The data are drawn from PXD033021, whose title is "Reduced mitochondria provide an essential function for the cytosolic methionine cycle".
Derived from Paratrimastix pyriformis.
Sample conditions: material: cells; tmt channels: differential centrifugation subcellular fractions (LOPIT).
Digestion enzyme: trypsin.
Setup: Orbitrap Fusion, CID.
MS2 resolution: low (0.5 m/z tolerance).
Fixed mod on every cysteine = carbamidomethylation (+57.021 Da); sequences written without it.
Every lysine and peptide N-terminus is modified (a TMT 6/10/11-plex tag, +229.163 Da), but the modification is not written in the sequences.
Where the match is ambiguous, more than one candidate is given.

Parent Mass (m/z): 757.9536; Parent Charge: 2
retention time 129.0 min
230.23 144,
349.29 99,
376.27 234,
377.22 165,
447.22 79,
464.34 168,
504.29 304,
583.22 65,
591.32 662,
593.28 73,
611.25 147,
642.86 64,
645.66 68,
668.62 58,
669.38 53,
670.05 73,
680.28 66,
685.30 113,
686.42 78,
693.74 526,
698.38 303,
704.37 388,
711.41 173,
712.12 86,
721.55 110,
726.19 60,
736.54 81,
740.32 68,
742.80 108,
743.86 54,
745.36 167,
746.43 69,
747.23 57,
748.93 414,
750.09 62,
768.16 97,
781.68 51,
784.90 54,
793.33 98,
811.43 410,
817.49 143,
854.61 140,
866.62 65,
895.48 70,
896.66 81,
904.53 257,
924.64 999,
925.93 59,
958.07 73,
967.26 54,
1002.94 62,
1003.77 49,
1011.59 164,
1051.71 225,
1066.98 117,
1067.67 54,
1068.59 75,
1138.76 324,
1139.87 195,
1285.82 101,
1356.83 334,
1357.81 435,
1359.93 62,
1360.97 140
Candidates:
  FSFSLISGAK, confident, 99%
Formula: C66[13C]8H117N13[15N]2O18; Precursor error: +1.1 ppm; Matched intensity: 56%; Bonds covered: 9 of 9; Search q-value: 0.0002; Measured neutral mass: 1513.893 Da; Residues whose order the peaks leave open: none
Ion assignments: {"924.64": "b6", "591.32": "y4", "748.93": "parent-18^2", "811.43": "b5", "704.37": "y5", "1138.76": "y9", "504.29": "y3", "698.38": "b4", "904.53": "y7", "376.27": "y1", "1051.71": "y8", "1139.87": "y9 isotope", "464.34": "b2", "377.22": "b1", "1011.59": "b7", "611.25": "b3", "817.49": "y6", "349.29": "a1", "1068.59": "b8", "593.28": "b3-18", "680.28": "b4-18", "583.22": "a3"}